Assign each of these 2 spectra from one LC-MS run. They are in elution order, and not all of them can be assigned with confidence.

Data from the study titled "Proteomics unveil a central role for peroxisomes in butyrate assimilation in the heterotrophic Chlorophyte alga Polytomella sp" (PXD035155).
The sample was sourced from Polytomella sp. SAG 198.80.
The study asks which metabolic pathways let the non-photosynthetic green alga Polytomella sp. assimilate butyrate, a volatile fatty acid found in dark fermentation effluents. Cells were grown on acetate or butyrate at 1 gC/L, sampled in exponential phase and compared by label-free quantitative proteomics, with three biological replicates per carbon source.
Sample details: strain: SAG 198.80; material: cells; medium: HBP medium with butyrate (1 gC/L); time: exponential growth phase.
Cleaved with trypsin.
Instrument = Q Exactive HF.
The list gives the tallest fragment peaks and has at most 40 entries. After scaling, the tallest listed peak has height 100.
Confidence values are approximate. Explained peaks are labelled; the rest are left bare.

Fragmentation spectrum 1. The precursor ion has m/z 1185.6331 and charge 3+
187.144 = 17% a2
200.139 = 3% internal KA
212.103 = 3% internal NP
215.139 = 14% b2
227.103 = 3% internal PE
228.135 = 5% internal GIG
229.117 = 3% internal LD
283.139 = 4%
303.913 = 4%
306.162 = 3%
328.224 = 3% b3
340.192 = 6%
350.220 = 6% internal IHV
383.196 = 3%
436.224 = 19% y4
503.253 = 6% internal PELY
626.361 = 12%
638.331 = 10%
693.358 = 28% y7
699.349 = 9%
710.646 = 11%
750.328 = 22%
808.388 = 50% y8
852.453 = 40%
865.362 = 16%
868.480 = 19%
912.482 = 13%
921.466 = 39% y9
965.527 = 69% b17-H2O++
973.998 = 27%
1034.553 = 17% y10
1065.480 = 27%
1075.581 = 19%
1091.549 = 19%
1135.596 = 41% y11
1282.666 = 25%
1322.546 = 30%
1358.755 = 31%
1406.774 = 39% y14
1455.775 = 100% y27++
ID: TLLDSNPELYIHVIPNKAEGTLTLIDSGIGMTK via the M+1 peak
Conf.: 65%
Alternatives: TLLDSN[Deamidated]PELYIHVIPNKAEGTLTLIDSGIGMTK (confidence 20%)
Neutral mass: 3553.877 Da (M+1 peak)

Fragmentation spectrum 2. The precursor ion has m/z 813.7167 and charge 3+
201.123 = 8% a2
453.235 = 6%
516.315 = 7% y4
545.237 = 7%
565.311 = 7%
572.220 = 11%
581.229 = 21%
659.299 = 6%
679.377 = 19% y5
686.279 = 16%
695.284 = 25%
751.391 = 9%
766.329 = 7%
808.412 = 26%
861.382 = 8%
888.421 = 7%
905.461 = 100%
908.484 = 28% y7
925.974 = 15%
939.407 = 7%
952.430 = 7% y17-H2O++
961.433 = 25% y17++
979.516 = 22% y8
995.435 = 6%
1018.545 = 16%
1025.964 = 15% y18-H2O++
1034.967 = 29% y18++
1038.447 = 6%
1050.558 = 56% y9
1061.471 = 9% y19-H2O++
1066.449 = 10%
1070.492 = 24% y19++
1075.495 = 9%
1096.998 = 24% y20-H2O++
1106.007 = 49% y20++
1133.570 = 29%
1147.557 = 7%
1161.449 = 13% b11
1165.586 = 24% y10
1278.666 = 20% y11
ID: EVAAFAQFGSDLDAATQYVLER, carrying a potassium ion in place of a proton (+37.956 Da) at an undetermined site
Conf.: 90%
Alternatives: none
Neutral mass: 2438.128 Da